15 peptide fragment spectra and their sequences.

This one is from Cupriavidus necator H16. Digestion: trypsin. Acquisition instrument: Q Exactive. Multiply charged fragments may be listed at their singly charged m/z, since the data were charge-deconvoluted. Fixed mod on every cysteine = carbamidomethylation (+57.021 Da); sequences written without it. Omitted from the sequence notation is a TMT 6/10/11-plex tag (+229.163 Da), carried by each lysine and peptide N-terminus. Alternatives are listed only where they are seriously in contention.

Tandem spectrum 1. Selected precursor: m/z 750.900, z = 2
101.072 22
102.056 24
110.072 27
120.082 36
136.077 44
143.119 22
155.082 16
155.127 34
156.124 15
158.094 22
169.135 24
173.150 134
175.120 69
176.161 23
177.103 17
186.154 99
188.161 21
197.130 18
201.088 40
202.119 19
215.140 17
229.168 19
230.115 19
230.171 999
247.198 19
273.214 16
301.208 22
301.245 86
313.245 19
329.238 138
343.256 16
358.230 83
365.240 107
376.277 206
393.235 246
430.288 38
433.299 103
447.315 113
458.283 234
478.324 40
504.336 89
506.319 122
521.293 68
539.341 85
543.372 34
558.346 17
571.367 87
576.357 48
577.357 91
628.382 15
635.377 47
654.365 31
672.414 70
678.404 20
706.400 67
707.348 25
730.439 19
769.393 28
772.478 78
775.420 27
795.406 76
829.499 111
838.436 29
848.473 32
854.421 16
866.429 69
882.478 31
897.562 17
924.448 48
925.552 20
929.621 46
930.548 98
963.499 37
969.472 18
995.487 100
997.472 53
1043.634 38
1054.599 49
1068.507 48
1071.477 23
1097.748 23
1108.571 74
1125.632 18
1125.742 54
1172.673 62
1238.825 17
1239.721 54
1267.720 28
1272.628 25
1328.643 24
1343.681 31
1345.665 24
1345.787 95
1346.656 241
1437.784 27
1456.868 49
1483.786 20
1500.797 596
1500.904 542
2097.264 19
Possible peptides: {"YIAECMAGK": "99%"}
Peak labels: 102.056 imm(E); 136.077 imm(Y); 230.171 whole tag; 365.240 a1; 376.277 y1; 393.235 b1; 433.299 y2; 478.324 a2; 504.336 y3; 506.319 b2; 577.357 b3; 635.377 y4; 678.404 a4; 706.400 b4; 795.406 y5; 838.436 a5; 866.429 b5; 924.448 y6; 969.472 a6; 995.487 y7; 997.472 b6; 1068.507 b7; 1108.571 y8; 1500.797 precursor

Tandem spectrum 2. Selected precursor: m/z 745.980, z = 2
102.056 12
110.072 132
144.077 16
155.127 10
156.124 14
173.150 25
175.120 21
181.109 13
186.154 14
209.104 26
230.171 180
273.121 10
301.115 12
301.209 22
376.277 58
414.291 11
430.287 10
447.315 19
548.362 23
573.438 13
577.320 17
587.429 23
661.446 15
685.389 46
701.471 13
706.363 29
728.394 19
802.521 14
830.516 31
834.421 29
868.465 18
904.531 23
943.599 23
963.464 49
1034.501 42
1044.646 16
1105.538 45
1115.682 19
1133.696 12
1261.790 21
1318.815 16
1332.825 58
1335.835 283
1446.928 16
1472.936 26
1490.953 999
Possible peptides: {"KNEITAK": "90%"}
Peak labels: 102.056 imm(E); 230.171 whole tag; 376.277 y1; 430.287 y2-17; 447.315 y2; 548.362 y3; 587.429 b1; 661.446 y4; 701.471 b2; 802.521 a3; 830.516 b3; 904.531 y6; 943.599 b4; 1044.646 b5; 1115.682 b6; 1490.953 precursor

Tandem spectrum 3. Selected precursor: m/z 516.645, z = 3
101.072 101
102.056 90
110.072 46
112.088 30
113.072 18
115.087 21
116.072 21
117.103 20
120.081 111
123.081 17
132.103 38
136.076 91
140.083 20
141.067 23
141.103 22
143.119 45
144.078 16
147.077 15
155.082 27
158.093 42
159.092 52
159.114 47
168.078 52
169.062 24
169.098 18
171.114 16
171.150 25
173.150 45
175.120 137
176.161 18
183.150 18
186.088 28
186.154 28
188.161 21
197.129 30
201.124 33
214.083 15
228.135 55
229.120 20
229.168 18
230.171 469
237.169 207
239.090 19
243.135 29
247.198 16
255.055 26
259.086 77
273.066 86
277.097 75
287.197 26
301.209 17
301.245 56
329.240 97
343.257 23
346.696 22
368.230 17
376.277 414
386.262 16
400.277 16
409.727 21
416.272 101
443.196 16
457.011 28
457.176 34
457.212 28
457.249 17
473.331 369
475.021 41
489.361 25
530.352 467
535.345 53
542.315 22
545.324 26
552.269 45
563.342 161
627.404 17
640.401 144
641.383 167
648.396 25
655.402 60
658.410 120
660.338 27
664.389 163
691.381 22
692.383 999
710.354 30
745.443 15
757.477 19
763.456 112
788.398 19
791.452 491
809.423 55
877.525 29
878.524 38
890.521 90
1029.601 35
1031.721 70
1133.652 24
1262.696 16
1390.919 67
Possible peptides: {"VSFEVVQGPK": "99%"}
Peak labels: 101.072 imm(Q); 102.056 imm(E); 120.081 imm(F); 155.082 internal GP; 158.093 internal QG-28; 186.088 internal QG; 201.124 internal EV-28; 228.135 internal VQ; 229.120 internal EV; 230.171 whole tag; 237.169 y2^2; 301.245 a1; 329.240 b1; 376.277 y1; 416.272 b2; 473.331 y2; 530.352 y3; 535.345 a3; 563.342 b3; 640.401 y4-18; 641.383 y4-17; 658.410 y4; 664.389 a4; 692.383 b4; 757.477 y5; 763.456 a5; 791.452 b5; 890.521 b6

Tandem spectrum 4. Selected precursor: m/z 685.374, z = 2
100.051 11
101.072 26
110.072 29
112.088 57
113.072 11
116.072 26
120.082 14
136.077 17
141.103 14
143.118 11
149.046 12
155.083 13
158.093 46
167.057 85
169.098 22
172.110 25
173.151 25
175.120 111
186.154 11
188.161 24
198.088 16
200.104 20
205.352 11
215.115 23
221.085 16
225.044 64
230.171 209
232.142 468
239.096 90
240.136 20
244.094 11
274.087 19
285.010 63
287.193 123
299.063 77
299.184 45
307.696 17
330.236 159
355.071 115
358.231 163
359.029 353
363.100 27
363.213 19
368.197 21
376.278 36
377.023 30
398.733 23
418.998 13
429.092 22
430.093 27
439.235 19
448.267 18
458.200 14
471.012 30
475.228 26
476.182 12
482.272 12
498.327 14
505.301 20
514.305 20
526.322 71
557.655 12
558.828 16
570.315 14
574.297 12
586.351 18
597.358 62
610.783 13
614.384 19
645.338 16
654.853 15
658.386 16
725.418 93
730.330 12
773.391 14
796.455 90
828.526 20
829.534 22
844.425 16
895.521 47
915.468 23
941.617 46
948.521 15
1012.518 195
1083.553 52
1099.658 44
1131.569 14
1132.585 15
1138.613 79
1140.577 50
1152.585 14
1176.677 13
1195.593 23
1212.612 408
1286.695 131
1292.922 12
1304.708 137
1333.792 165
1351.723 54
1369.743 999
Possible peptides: {"GAPAAQAVGADGR": "99%"}
Peak labels: 101.072 imm(Q); 112.088 imm(R-17); 158.093 y1-17; 175.120 y1; 215.115 y2-17; 230.171 whole tag; 232.142 y2; 240.136 internal APA; 244.094 internal GAD; 287.193 b1; 330.236 a2; 358.231 b2; 368.197 internal PAAQ; 439.235 internal PAAQA; 458.200 y5-17; 475.228 y5; 498.327 a4; 526.322 b4; 574.297 y6; 597.358 b5; 645.338 y7; 725.418 b6; 773.391 y8; 796.455 b7; 844.425 y9; 895.521 b8; 915.468 y10; 1012.518 y11; 1083.553 y12; 1138.613 b11; 1369.743 precursor

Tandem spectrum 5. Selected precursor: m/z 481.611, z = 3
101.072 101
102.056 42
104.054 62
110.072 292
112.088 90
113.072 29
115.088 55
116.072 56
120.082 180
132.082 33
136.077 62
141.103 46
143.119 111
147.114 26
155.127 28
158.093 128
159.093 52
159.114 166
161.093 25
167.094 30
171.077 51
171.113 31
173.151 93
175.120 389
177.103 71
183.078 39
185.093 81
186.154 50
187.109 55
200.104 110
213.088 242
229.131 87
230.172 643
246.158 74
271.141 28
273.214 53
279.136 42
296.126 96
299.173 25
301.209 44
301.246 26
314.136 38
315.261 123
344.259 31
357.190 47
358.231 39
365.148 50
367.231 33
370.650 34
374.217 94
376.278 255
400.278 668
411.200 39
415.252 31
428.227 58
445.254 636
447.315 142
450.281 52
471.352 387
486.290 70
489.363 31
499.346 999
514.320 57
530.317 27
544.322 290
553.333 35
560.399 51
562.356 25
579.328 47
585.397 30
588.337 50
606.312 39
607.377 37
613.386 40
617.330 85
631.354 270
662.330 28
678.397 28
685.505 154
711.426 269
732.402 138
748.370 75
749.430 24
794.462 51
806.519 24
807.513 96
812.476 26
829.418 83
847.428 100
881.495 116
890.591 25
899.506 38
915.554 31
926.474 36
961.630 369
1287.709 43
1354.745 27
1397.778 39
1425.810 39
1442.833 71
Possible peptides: {"IGVPDTSVAQAR": "99%"}
Peak labels: 101.072 imm(Q); 112.088 imm(R-17); 143.119 internal VA-28; 158.093 y1-17; 159.114 internal SV-28; 171.113 internal VA; 175.120 y1; 185.093 internal PD-28; 187.109 internal SV; 200.104 internal AQ; 213.088 internal PD; 229.131 y2-17; 230.172 whole tag; 246.158 y2; 271.141 internal AQA; 296.126 internal PDT-18; 299.173 internal VAQ; 314.136 internal PDT; 315.261 a1; 357.190 y3-17; 374.217 y3; 400.278 b2; 428.227 y4-17; 445.254 y4; 471.352 a3; 499.346 b3; 544.322 y5; 631.354 y6; 711.426 b5; 732.402 y7; 794.462 b6-18; 812.476 b6; 829.418 y8-18; 847.428 y8; 881.495 b7-18; 899.506 b7; 926.474 y9-18

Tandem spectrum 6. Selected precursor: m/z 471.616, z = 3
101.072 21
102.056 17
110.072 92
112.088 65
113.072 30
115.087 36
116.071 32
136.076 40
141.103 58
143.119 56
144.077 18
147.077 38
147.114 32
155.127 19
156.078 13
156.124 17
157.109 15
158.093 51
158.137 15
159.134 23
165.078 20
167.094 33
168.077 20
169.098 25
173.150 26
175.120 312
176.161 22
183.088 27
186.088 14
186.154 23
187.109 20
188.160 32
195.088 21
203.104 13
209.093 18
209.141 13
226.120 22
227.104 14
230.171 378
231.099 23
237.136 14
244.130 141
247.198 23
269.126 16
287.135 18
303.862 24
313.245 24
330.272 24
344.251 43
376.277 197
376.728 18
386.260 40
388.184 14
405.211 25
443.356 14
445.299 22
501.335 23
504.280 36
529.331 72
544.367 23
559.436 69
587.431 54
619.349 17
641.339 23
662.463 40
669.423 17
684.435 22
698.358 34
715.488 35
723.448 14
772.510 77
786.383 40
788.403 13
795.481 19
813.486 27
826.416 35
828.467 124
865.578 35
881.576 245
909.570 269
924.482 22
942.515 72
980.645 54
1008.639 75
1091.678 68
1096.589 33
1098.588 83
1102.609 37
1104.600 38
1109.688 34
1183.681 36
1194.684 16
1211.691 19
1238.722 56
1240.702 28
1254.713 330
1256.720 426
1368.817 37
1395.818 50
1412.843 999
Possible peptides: {"KQGHVTER": "99%"}
Peak labels: 101.072 imm(Q); 102.056 imm(E); 110.072 imm(H); 112.088 imm(R-17); 157.109 y1-18; 158.093 y1-17; 175.120 y1; 230.171 whole tag; 244.130 y4-17^2; 287.135 y2-17; 388.184 y3-17; 405.211 y3; 504.280 y4; 559.436 a1; 587.431 b1; 641.339 y5; 698.358 y6; 715.488 b2; 772.510 b3; 826.416 y7; 881.576 a4; 909.570 b4; 980.645 a5; 1008.639 b5; 1091.678 b6-18; 1109.688 b6; 1238.722 b7; 1412.843 precursor

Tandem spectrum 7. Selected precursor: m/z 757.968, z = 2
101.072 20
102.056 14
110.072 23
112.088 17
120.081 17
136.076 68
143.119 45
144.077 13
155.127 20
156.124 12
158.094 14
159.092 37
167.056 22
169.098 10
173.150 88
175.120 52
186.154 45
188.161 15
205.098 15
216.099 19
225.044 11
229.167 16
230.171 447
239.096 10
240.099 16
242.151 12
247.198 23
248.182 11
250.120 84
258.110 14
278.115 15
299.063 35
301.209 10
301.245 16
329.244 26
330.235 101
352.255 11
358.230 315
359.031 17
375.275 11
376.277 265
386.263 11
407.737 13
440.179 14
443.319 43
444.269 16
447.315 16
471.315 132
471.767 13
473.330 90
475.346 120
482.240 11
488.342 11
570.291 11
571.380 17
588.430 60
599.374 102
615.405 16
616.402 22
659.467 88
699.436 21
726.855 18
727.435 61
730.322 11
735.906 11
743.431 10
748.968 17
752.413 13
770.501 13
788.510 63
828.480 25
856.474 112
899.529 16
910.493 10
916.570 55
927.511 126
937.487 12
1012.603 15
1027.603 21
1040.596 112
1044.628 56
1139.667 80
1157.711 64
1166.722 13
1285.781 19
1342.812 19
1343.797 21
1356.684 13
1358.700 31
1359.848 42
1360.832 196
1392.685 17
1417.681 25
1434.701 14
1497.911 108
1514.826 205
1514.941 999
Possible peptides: {"QIQQEALVK": "99%"}
Peak labels: 101.072 imm(Q); 102.056 imm(E); 230.171 whole tag; 330.235 y4^2; 358.230 b1; 376.277 y1; 443.319 a2; 471.315 b2; 475.346 y2; 571.380 a3; 588.430 y3; 599.374 b3; 659.467 y4; 699.436 a4; 727.435 b4; 748.968 precursor-18^2; 770.501 y5-18; 788.510 y5; 828.480 a5; 856.474 b5; 910.493 b6-17; 916.570 y6; 927.511 b6; 1012.603 a7; 1027.603 y7-17; 1040.596 b7; 1044.628 y7; 1139.667 b8; 1157.711 y8; 1514.941 precursor

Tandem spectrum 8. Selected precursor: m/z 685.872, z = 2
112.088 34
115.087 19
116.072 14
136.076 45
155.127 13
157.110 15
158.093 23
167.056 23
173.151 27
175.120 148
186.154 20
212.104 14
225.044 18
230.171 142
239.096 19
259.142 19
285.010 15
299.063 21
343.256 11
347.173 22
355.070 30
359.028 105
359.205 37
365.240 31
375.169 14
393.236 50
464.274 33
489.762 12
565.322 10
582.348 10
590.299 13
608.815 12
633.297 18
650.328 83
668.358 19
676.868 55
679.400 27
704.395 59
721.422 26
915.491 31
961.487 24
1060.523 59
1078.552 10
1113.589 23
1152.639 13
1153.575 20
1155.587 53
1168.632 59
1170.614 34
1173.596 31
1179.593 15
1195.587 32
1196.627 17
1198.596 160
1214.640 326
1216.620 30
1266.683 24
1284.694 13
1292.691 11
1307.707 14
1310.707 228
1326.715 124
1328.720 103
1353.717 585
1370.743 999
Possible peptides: {"YATRPGGYTR": "99%"}
Peak labels: 112.088 imm(R-17); 136.076 imm(Y); 157.110 y1-18; 158.093 y1-17; 175.120 y1; 230.171 whole tag; 259.142 y2-17; 365.240 a1; 393.236 b1; 464.274 b2; 489.762 y9^2; 565.322 b3; 633.297 y6-17; 650.328 y6; 676.868 precursor-18^2; 704.395 b4-17; 721.422 b4; 915.491 b7-17; 961.487 y9-17; 1078.552 b8-17; 1168.632 a9; 1196.627 b9; 1370.743 precursor

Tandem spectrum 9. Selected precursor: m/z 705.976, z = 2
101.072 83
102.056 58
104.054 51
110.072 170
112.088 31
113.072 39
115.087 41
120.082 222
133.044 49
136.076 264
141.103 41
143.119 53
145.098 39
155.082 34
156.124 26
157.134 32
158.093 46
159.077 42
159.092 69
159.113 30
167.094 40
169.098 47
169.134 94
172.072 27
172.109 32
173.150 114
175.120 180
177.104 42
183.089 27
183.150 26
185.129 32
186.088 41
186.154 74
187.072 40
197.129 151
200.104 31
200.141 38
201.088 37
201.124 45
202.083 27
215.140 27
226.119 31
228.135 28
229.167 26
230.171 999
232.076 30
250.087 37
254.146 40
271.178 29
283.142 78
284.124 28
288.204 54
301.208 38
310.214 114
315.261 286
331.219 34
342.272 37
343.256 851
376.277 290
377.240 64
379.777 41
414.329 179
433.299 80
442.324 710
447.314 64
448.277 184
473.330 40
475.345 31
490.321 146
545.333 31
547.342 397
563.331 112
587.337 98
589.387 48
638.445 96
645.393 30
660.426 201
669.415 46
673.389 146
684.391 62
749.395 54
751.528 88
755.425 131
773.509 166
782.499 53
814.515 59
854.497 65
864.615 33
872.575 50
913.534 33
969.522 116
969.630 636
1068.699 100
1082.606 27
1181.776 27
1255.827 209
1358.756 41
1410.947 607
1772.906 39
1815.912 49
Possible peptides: {"LVPVLIGGGK": "99%"}
Peak labels: 172.072 internal GGG; 228.135 internal IGG; 230.171 whole tag; 310.214 internal PVL; 315.261 a1; 343.256 b1; 376.277 y1; 414.329 a2; 433.299 y2; 442.324 b2; 490.321 y3; 547.342 y4; 638.445 b4; 660.426 y5; 751.528 b5; 773.509 y6; 864.615 b6; 872.575 y7; 969.630 y8; 1068.699 y9; 1410.947 precursor

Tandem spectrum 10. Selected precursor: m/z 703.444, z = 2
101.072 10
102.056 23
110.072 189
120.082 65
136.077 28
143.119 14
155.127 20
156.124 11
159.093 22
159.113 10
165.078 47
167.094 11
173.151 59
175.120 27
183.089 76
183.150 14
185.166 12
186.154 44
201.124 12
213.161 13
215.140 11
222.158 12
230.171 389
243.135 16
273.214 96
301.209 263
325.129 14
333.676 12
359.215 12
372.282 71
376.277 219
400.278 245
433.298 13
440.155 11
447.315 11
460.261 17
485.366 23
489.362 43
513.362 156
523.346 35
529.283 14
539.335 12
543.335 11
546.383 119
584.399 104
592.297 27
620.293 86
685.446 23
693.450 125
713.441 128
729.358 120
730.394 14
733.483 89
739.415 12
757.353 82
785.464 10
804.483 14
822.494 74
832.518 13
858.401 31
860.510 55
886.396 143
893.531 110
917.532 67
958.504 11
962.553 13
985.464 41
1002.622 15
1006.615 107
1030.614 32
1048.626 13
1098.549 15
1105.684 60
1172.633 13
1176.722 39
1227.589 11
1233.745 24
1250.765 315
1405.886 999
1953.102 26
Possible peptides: {"AVLAEFGLK": "99%"}
Peak labels: 102.056 imm(E); 120.082 imm(F); 230.171 whole tag; 273.214 a1; 301.209 b1; 372.282 a2; 376.277 y1; 400.278 b2; 485.366 a3; 489.362 y2; 513.362 b3; 546.383 y3; 584.399 b4; 685.446 a5; 693.450 y4; 713.441 b5; 804.483 y5-18; 822.494 y5; 832.518 a6; 860.510 b6; 893.531 y6; 917.532 b7; 1002.622 a8; 1006.615 y7; 1030.614 b8; 1105.684 y8; 1405.886 precursor

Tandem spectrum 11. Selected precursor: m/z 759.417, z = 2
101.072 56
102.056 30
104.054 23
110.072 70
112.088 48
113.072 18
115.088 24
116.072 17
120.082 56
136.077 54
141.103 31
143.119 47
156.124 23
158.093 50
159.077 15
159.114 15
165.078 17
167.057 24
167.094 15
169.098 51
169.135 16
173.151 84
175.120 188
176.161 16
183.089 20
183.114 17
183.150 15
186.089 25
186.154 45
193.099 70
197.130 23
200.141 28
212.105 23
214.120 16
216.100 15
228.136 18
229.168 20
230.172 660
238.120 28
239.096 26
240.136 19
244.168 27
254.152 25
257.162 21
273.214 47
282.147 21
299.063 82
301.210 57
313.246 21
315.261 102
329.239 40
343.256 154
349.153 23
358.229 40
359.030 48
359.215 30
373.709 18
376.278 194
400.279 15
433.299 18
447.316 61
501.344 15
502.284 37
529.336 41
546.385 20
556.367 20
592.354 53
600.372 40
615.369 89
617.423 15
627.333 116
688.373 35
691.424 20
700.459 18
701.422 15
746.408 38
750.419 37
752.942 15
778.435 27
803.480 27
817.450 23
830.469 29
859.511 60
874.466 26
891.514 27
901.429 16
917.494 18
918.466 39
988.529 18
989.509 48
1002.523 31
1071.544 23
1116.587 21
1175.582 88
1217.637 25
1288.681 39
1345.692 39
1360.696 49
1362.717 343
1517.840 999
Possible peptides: {"LWATESAQQVR": "99%"}
Peak labels: 101.072 imm(Q); 102.056 imm(E); 112.088 imm(R-17); 158.093 y1-17; 175.120 y1; 230.172 whole tag; 257.162 y2-17; 315.261 a1; 343.256 b1; 501.344 a2; 529.336 b2; 600.372 b3; 688.373 y6; 701.422 b4; 750.419 precursor-18^2; 830.469 b5; 901.429 y8-17; 917.494 b6; 918.466 y8; 988.529 b7; 989.509 y9; 1116.587 b8; 1175.582 y10; 1517.840 precursor

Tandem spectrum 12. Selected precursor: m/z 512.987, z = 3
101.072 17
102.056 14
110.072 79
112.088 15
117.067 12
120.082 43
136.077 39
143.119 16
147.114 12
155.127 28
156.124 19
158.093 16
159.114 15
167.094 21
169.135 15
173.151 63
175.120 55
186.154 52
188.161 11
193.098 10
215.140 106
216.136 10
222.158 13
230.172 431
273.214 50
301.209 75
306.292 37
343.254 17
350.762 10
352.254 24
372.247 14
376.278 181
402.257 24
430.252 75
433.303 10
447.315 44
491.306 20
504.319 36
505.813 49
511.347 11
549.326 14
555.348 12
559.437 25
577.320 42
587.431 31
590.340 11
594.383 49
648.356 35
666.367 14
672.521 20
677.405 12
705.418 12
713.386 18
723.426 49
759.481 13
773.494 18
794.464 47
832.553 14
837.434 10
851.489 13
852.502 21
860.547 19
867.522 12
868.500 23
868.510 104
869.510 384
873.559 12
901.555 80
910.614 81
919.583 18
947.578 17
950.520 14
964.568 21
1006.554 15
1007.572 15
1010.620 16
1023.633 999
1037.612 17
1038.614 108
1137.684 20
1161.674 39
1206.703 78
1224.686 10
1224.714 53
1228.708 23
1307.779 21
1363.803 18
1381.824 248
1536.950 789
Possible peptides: {"KLCSVDK": "90%"}
Peak labels: 230.172 whole tag; 350.762 b2^2; 376.278 y1; 491.306 y2; 559.437 a1; 587.431 b1; 672.521 a2; 677.405 y4; 832.553 a3; 837.434 y5; 860.547 b3; 919.583 a4; 947.578 b4; 950.520 y6; 1161.674 b6; 1536.950 precursor

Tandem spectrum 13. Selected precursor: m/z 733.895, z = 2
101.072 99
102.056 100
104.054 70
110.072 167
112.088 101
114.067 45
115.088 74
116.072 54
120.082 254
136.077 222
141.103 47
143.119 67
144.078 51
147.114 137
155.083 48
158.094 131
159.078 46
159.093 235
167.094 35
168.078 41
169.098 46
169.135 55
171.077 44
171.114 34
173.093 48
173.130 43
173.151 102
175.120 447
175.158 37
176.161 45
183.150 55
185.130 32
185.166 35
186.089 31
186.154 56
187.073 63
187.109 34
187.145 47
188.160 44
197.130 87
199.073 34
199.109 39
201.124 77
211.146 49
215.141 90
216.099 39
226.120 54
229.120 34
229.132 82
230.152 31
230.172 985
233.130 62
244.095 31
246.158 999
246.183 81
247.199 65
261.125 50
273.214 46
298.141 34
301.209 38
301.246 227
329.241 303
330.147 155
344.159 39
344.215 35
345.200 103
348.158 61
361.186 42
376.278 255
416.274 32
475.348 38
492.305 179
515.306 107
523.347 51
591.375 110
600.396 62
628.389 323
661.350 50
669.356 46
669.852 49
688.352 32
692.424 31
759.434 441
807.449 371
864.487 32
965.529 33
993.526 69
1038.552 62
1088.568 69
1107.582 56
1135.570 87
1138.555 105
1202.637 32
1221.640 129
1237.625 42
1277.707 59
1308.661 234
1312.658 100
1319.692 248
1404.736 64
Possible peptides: {"VYVTDWIDAR": "99%"}
Peak labels: 112.088 imm(R-17); 136.077 imm(Y); 158.094 y1-17; 159.093 imm(W); 175.120 y1; 229.132 y2-17; 230.172 whole tag; 246.158 y2; 301.246 a1; 329.241 b1; 344.159 y3-17; 361.186 y3; 492.305 b2; 591.375 b3; 692.424 b4; 807.449 b5; 993.526 b6; 1138.555 y9; 1221.640 b8

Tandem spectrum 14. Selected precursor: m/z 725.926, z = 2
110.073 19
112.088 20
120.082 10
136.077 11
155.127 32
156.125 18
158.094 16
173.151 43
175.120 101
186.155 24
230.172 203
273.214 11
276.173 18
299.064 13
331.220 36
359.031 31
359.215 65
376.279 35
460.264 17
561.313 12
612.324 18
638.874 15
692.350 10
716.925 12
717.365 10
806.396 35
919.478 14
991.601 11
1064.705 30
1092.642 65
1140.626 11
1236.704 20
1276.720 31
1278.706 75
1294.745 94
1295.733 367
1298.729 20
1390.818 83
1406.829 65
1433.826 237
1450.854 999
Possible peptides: {"ETTMNIKR": "90%"}
Peak labels: 112.088 imm(R-17); 158.094 y1-17; 175.120 y1; 230.172 whole tag; 331.220 a1; 359.215 b1; 460.264 b2; 561.313 b3; 638.874 b7^2; 692.350 b4; 716.925 precursor-18^2; 806.396 b5; 919.478 b6; 991.601 y6; 1092.642 y7; 1276.720 b7; 1450.854 precursor

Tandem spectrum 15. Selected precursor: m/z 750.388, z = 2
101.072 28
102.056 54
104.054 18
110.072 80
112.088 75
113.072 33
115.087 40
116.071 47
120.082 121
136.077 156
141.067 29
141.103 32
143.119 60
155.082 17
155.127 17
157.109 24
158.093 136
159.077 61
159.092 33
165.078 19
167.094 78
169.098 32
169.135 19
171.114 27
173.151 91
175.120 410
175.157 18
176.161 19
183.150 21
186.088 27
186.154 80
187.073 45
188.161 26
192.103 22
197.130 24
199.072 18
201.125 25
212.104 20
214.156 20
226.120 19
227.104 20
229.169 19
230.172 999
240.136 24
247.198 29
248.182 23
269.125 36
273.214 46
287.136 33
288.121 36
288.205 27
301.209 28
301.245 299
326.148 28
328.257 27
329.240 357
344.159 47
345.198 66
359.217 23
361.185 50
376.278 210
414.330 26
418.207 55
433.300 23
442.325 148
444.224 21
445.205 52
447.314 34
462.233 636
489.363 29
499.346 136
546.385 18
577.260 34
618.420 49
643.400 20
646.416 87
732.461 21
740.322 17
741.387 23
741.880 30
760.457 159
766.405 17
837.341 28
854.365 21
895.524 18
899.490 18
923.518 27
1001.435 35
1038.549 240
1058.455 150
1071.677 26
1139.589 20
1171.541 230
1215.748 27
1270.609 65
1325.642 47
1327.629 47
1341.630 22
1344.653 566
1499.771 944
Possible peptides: {"VLGFNYDTGER": "99%"}
Peak labels: 102.056 imm(E); 112.088 imm(R-17); 120.082 imm(F); 136.077 imm(Y); 141.067 internal TG-18; 143.119 internal LG-28; 157.109 y1-18; 158.093 y1-17; 159.077 internal TG; 171.114 internal LG; 175.120 y1; 187.073 internal GE; 230.172 whole tag; 287.136 y2-17; 288.121 internal TGE; 301.245 a1; 329.240 b1; 344.159 y3-17; 361.185 y3; 414.330 a2; 442.325 b2; 444.224 y4-18; 445.205 y4-17; 462.233 y4; 499.346 b3; 577.260 y5; 618.420 a4; 646.416 b4; 732.461 a5; 740.322 y6; 741.387 precursor-18^2; 741.880 precursor-17^2; 760.457 b5; 837.341 y7-17; 854.365 y7; 895.524 a6; 923.518 b6; 1001.435 y8; 1038.549 b7; 1058.455 y9; 1139.589 b8; 1171.541 y10; 1499.771 precursor